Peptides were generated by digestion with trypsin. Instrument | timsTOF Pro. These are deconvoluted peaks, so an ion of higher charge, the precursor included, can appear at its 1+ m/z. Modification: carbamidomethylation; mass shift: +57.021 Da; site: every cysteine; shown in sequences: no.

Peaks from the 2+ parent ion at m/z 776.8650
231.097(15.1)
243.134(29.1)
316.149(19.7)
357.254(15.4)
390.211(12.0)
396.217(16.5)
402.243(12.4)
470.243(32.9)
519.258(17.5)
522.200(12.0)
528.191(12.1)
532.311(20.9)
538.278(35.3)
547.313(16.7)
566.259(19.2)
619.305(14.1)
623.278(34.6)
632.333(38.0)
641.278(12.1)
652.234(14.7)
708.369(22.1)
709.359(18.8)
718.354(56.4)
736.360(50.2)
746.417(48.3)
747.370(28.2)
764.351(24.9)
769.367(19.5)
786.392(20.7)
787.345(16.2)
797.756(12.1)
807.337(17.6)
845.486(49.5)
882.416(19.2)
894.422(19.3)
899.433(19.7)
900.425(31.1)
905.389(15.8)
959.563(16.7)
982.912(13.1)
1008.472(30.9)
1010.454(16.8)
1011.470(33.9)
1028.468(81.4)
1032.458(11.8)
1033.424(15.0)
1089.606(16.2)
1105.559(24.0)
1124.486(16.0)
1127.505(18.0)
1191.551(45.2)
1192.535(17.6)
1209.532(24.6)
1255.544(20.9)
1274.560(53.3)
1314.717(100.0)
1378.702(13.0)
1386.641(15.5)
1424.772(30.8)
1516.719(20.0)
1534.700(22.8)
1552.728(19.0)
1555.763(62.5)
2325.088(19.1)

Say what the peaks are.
{"243.134": "b2", "566.259": "b5", "623.278": "b6", "736.360": "b7", "899.433": "b8", "1028.468": "b9", "1191.551": "b10", "718.354": "b7-H2O", "1010.454": "b9-H2O", "1274.560": "b11-H2O", "708.369": "a7", "1552.728": "prec"}

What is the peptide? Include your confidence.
{"ELGEHGLYEYTEL": 0.99}

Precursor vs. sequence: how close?
The mass error is +4.0 ppm, as the calculated m/z is 776.8619.

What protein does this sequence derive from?
Aldehyde dehydrogenase 1A1 (Aldh1a1, P24549), residues 477 to 489; number of other genes with the same peptide: 1.

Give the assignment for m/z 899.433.
The annotation at m/z 899.433 is b8, which stands for the first 8 residues (ELGEHGLY), charge 1+.